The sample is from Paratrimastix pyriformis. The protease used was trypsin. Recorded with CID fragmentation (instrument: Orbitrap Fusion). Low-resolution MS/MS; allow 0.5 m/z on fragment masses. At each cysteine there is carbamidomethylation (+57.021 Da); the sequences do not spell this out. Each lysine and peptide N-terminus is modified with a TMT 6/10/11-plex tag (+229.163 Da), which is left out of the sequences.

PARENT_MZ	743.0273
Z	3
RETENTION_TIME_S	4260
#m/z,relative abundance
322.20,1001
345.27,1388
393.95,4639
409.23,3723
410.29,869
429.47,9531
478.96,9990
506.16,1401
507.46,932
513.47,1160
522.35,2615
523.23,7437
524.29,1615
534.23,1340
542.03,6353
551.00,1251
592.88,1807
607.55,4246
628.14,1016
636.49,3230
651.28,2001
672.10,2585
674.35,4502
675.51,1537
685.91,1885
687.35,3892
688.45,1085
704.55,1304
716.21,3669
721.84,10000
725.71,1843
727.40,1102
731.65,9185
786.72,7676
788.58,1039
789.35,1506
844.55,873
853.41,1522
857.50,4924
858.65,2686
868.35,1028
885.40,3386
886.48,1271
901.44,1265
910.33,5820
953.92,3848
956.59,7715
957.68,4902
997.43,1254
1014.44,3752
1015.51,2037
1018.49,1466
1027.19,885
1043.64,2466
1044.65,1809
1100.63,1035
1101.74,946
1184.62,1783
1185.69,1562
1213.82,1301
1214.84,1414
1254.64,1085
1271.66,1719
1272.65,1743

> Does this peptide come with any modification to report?
Yes, it carries oxidation on M14 and oxidation on M19.

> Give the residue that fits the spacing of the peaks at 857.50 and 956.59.
A gap of 99.09 fits valine (V), residue mass 99.07.

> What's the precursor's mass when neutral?
First m/z − 1.00728, then × 3: 2226.060 Da.

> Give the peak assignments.
y2 = 322.20, y3 = 409.23, y3 13C = 410.29, b10-18^2+ = 513.47, b10^2+ = 522.35, y4 = 523.23, y4 13C = 524.29, b11-18^2+ = 542.03, b11^2+ = 551.00, y10^2+ = 592.88, b12^2+ = 607.55, y11^2+ = 636.49, y5 = 651.28, b13^2+ = 672.10, y12^2+ = 685.91, b6 = 687.35, b6 13C = 688.45, b16^2+ = 853.41, b8 = 857.50, b8 13C = 858.65, y7-17 = 868.35, y7 = 885.40, y7 13C = 886.48, b17^2+ = 910.33, b18^2+ = 953.92, b9 = 956.59, b9 13C = 957.68, y8-17 = 997.43, y8 = 1014.44, y8 13C = 1015.51, b19^2+ = 1027.19, b10 = 1043.64, b10 13C = 1044.65, b11 = 1100.63, y10 = 1184.62, y10 13C = 1185.69, b12 = 1213.82, y11 = 1271.66

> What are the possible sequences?
ASNAGGVAVSGLEM(+15.99)SQNSM(+15.99)R
Certainty: 99%

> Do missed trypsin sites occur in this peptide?
Zero missed sites.

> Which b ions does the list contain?
b6, b8, b9, b10, b11, b12, b13, b16, b17, b18 and b19.

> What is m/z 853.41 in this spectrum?
Identity of m/z 853.41: b16^2+ - the first 16 residues (ASNAGGVAVSGLEMSQ), charge 2+.